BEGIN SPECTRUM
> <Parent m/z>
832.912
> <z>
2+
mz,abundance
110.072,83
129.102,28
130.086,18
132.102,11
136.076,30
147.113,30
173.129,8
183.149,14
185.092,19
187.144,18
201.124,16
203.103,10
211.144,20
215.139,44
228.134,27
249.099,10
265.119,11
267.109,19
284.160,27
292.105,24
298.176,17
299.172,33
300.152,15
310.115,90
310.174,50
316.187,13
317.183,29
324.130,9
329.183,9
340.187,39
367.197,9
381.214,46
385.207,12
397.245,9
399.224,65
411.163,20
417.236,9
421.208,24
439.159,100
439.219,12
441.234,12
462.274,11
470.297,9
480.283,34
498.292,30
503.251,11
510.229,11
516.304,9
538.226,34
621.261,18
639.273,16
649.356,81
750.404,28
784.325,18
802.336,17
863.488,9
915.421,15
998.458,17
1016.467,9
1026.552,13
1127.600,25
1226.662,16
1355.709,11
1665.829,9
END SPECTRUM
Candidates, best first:
1. DGHEVTYITPLEYK | confident, 99%
Modifications: none
Formula: C76H113N17O25
Calculated mass: 1663.8094 Da
Matched intensity: 70%
Bond coverage: 10 of 13
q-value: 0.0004
Neutral mass: 1663.809 Da
Order not fixed by the main ion series: D1-H3, P10-L11
Fragment annotation: {"b4": 439.16, "b3": 310.12, "imm(H)": 110.07, "y5": 649.36, "y2": 310.17, "internal IT": 215.14, "internal PLE": 340.19, "b5": 538.23, "imm(Y)": 136.08, "y1": 147.11, "y6": 750.40, "y1-H2O": 129.10, "y9": 1127.60, "y3-H2O": 421.21, "b3-H2O": 292.11, "internal PL": 211.14, "a4": 411.16, "internal HE": 267.11, "internal IT-CO": 187.14, "b7-H2O": 784.33, "y1-NH3": 130.09, "b6-H2O": 621.26, "b9-H2O": 998.46, "b7": 802.34, "y10": 1226.66, "internal VT": 201.12, "b6": 639.27, "b8": 915.42, "internal PL-CO": 183.15, "y8": 1026.55, "y3": 439.22, "internal TPLE": 441.23, "a5": 510.23, "internal PLEY": 503.25, "internal TY": 265.12, "y11": 1355.71, "internal HE-H2O": 249.10, "b9": 1016.47, "internal GHE": 324.13, "y7": 863.49, "internal VT-CO": 173.13}

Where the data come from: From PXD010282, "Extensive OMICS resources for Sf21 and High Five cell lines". Organisms in this study: Spodoptera frugiperda and Trichoplusia ni. Recorded for this sample: strain: Sf21; material: cells; extract: tryptic peptides, high pH reversed-phase prefractionated; method: MaxQuant Andromeda peak list, HCD FTMS. Digestion was done with trypsin. These are deconvoluted peaks, so an ion of higher charge, the precursor included, can appear at its 1+ m/z.